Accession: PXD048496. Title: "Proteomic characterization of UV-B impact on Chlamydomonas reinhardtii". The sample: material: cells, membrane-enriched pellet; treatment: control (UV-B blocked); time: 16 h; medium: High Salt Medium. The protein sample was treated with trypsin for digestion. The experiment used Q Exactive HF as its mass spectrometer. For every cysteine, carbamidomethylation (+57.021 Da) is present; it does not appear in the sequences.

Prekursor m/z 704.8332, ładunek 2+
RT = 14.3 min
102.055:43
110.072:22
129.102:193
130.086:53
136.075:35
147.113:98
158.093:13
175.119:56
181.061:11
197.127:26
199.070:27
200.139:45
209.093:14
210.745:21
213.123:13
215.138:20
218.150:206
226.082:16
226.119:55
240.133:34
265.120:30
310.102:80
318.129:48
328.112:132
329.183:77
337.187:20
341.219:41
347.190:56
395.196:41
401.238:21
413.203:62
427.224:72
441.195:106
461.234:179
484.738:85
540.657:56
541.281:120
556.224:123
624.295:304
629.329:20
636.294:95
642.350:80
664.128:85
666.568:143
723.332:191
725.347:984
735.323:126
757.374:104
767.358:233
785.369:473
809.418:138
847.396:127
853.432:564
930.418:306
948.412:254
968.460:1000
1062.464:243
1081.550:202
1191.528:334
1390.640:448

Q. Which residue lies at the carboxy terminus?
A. K, lysine.

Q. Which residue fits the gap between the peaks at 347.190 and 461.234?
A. Here the gap is 114.044, a match for asparagine (N) with its residue mass of 114.043.

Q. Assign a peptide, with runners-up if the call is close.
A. [Gln->pyro-Glu]-QSELDKTYNEAK
Reliability: very high, 99%
Other possibilities: nothing close

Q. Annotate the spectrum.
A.
  102.055 imm(E)
  129.102 y(1)-H2O+
  130.086 y(1)-NH3+
  136.075 imm(Y)
  147.113 y(1)+
  181.061 b(2)-H2O+
  199.070 b(2)+
  200.139 y(2)-H2O+
  218.150 y(2)+
  265.120 TY internal
  310.102 b(3)-H2O+
  328.112 b(3)+
  329.183 y(3)-H2O+
  347.190 y(3)+
  413.203 a(4)+
  427.224 y(7)++
  441.195 b(4)+
  461.234 y(4)+
  484.738 y(8)++
  541.281 y(9)++
  556.224 b(5)+
  624.295 y(5)+
  725.347 y(6)+
  757.374 a(7)+
  767.358 b(7)-H2O+
  785.369 b(7)+
  853.432 y(7)+
  930.418 b(8)-H2O+
  968.460 y(8)+
  1062.464 b(9)+
  1081.550 y(9)+
  1191.528 b(10)+